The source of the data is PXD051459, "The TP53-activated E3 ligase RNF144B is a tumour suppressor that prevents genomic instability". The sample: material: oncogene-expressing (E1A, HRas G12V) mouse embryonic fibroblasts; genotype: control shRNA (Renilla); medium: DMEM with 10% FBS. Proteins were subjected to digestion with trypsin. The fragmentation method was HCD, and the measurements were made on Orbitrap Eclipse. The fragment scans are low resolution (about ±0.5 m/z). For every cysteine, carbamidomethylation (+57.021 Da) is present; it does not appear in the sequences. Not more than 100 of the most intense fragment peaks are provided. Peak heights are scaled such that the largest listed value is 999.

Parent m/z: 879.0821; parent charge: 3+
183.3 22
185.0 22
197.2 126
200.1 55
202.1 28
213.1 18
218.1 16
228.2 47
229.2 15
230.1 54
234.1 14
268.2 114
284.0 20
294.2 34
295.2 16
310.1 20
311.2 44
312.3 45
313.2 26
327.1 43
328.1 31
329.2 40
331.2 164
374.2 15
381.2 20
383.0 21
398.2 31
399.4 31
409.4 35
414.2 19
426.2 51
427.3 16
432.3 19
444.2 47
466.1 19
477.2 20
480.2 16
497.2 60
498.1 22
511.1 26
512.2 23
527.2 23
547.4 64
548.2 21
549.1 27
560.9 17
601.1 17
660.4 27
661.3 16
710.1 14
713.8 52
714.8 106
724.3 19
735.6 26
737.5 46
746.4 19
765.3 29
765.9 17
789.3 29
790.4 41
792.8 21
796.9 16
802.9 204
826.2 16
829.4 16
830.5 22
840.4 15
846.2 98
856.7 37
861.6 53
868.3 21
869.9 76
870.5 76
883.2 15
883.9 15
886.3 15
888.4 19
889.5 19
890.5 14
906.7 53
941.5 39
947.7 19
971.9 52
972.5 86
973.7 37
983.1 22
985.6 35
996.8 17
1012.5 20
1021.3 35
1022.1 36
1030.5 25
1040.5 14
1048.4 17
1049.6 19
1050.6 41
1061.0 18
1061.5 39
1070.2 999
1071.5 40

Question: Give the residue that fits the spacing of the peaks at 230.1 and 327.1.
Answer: The step is 97.0; proline (P) has residue mass 97.1 and matches it.

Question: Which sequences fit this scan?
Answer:
1) NDPVAPVMVQDRDPEPEQEDQVK [99%]

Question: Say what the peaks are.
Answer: 1070.2 y18^2+, 802.9 y21^3+, 972.5 y8, 497.2 b5, 230.1 b2, 971.9 y16^2+, 426.2 b4, 327.1 b3, 973.7 y8 iso1, 202.1 a2, 498.1 b5 iso1, 792.8 y13^2+, 427.3 b4 iso1

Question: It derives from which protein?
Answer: Ubiquitin carboxyl-terminal hydrolase 19 (Usp19, Q3UJD6), residues 278 to 300.